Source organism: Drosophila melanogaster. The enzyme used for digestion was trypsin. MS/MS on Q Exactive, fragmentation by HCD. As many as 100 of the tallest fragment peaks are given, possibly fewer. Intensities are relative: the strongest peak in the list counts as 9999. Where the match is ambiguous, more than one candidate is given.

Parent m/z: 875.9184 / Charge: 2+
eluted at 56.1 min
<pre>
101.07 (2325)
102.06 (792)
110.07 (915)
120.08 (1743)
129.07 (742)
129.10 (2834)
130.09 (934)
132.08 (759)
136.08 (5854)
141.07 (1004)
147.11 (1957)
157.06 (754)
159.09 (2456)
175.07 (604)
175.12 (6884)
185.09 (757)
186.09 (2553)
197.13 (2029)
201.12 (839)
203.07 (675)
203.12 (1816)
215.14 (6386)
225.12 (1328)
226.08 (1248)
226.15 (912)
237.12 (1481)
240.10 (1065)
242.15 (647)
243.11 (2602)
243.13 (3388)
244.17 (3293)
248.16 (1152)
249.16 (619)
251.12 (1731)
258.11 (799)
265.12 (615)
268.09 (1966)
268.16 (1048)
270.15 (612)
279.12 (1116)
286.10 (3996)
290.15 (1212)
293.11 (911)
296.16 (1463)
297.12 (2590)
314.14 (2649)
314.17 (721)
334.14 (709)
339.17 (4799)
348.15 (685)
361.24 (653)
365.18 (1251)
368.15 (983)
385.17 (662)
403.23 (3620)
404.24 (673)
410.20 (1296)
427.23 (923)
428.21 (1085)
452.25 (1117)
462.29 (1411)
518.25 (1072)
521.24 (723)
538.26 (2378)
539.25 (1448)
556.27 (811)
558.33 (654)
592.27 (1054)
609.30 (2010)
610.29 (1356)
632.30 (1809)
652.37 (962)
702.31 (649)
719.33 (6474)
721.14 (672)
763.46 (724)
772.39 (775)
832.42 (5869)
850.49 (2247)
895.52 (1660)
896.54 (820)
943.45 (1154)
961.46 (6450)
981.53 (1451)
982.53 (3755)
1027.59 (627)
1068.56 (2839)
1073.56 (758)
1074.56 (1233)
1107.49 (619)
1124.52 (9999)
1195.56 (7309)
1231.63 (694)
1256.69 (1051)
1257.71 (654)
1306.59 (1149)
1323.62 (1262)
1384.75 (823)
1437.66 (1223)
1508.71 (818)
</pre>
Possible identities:
* ELANQAYELSNDIDR: almost certain
Bonds covered: 13 of 14
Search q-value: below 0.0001
From protein: Calcium binding EF-hand protein (NUCB1, O16124)
Protein positions: 113-127
Annotation: y9 (1124.52), y10 (1195.56), y1 (175.12), y6 (719.33), y8 (961.46), a2 (215.14), y7 (832.42), immonium Y (136.08), y3 (403.23), b2 (243.13), int(NQ) (243.11), int(AN) (186.09), b5-H2O (538.26), immonium Q (101.07), b6-H2O (609.30), y5 (632.30), b3-H2O (296.16), b2-H2O (225.12), b4-H2O (410.20), y11 (1323.62), y12 (1437.66), y2 (290.15), y8-H2O (943.45), y11-NH3 (1306.59), b4 (428.21), y4 (518.25), int(LANQ) (427.23), int(YE) (293.11), int(LS) (201.12), y13 (1508.71), b5 (556.27), a1 (102.06), b3 (314.17), y6-NH3 (702.31), y9-NH3 (1107.49), int(YE-CO) (265.12)